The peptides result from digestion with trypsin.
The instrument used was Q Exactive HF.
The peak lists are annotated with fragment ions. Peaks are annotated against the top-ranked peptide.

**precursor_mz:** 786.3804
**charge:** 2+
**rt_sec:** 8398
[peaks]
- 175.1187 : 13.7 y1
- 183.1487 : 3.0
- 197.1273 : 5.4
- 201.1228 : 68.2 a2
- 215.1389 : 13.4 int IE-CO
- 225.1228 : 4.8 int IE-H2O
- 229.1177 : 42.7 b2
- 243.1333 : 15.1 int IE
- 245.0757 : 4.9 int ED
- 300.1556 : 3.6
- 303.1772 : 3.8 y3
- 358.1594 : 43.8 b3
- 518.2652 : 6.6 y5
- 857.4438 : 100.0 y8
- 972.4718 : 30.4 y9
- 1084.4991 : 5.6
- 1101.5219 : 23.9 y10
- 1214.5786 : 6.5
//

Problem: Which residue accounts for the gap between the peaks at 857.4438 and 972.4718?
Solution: A gap of 115.0280 fits aspartate (D), residue mass 115.0269.

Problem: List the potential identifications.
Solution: DIELEDPLENTGAR
Probability: 99%
Other contenders: none

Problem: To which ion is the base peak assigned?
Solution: The signal at m/z 857.4438 corresponds to y8, namely the last 8 residues (PLENTGAR), charge 1+.